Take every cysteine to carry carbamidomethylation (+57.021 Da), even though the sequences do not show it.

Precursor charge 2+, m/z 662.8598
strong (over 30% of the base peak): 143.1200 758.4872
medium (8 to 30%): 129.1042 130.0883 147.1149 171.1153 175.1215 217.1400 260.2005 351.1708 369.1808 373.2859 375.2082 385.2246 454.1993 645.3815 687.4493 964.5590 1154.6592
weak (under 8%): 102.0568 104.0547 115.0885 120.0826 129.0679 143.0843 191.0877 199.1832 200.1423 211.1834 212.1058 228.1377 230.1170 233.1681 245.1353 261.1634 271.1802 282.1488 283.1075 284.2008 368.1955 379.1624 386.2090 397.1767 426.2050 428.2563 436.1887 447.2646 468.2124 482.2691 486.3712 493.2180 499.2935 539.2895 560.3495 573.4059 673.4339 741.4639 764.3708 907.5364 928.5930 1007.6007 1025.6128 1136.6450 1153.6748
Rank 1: AASMGSFLLTAGAK, almost certain, 99%
Share of listed intensity explained: 18%
Order taken from the database: S6-F7, T10-A13
Interpreted peaks: 147.1149 (y1) | 447.2646 (y5) | 560.3495 (y6) | 673.4339 (y7) | 907.5364 (y9) | 964.5590 (y10) | 143.0843 (b2) | 230.1170 (b3) | 129.1042 (y1-H2O) | 130.0883 (y1-NH3) | 200.1423 (y2-H2O) | 212.1058 (b3-H2O) | 115.0885 (a2) | 104.0547 (imm M) | 120.0826 (imm F)

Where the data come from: The digestion used trypsin. Instrument used: Q Exactive HF-X. Fragmentation used: HCD.